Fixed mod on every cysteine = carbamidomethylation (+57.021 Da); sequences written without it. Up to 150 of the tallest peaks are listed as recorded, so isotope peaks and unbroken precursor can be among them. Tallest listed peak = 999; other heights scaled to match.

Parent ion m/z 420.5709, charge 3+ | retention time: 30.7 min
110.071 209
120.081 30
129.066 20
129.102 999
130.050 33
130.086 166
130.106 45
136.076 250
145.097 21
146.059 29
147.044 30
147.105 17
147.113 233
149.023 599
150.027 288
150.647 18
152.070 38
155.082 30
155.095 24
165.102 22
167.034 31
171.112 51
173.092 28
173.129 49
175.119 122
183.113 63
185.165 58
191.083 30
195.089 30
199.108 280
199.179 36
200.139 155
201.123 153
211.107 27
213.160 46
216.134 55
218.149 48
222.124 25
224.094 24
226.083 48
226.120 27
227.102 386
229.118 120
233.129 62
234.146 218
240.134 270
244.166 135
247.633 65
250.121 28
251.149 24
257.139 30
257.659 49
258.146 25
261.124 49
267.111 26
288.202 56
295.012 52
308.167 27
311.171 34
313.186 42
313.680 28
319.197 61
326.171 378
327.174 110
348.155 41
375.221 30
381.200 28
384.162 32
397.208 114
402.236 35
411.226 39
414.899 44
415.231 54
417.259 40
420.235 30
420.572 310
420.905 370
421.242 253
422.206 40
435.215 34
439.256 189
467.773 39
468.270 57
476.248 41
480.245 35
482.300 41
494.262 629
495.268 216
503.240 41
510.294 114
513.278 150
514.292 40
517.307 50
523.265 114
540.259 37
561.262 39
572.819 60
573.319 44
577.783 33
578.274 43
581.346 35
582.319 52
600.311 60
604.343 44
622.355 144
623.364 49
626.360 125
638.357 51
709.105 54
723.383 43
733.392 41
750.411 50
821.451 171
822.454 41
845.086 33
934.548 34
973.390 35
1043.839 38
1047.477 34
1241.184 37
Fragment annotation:
- 147.11: y1
- 234.15: y2
- 397.21: y3
- 199.11: y3 2+
- 494.26: y4
- 247.63: y4 2+
- 622.36: y5
- 750.41: y6
- 821.45: y7
- 411.23: y7 2+
- 934.55: y8
- 467.77: y8 2+
- 517.31: y9 2+
- 227.10: b2
- 326.17: b3
- 439.26: b4
- 510.29: b5
- 638.36: b6
- 129.10: y1-H2O
- 130.09: y1-NH3
- 216.13: y2-H2O
- 476.25: y4-H2O
- 604.34: y5-H2O
- 733.39: y6-NH3
- 572.82: y10-H2O 2+
- 482.30: a5
- 414.90: precursor-NH3 3+
- 420.57: precursor 3+
- 185.17: internal VL-CO
- 201.12: internal EV-CO
- 211.11: internal EV-H2O
- 213.16: internal VL
- 229.12: internal EV
- 233.13: internal PY-CO
- 261.12: internal PY
- 313.19: internal LAQ
- 348.16: internal PYS
- 136.08: Imm-Y
- 130.11: y1-H2O iso1
- 327.17: b3 iso1
- 415.23: precursor-NH3 3+ iso1
- 420.91: precursor 3+ iso1
- 421.24: precursor 3+ iso2
- 495.27: y4 iso1
- 573.32: y10-H2O 2+ iso1
- 623.36: y5 iso1
- 822.45: y7 iso1
Best candidate: PEVLAQKPYSK
Confidence in the match: almost certain, 99%
PTMs: none; Calculated monoisotopic mass: 1258.6921 Da; Bond coverage: 9 of 10

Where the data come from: Organism of origin: Homo sapiens. Ion dissociation was performed by HCD.